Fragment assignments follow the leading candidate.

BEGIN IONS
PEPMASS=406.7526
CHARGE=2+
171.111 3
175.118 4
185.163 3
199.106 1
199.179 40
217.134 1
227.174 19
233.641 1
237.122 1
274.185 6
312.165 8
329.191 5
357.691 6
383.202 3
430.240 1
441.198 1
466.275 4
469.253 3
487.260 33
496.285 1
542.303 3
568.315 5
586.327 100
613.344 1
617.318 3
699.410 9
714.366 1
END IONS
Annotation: y1+ +R (175.118); y3+ +PG (329.191); y4+ +T (430.240); y5+ +G (487.260); y6+ +V (586.327); y7+ +I (699.410); b2+ +II (227.174); y3-NH3+ (312.165); y5-H2O+ (469.253); y6-H2O+ (568.315); a2+ (199.179); internal TP-CO (171.111); internal TP (199.106)
Likeliest peptide: IIVGTPGR
Posterior probability: 0.70
Next best: ILVGTPGR, 0.25
Mass alone cannot separate the I and L versions.

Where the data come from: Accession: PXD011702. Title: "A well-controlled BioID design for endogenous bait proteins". Sample species: Homo sapiens. The sample: strain: HCT116; material: cells; treatment: doxorubicin and biotin; dose: doxorubicin 1 µM; biotin 50 µM; time: 24 h; medium: McCoy's 5A with dialyzed FBS; extract: streptavidin enrichment of biotinylated proteins. Digestion: trypsin. Run on Q Exactive. Where isotope peaks gave a fragment's charge, it was converted to its singly charged m/z.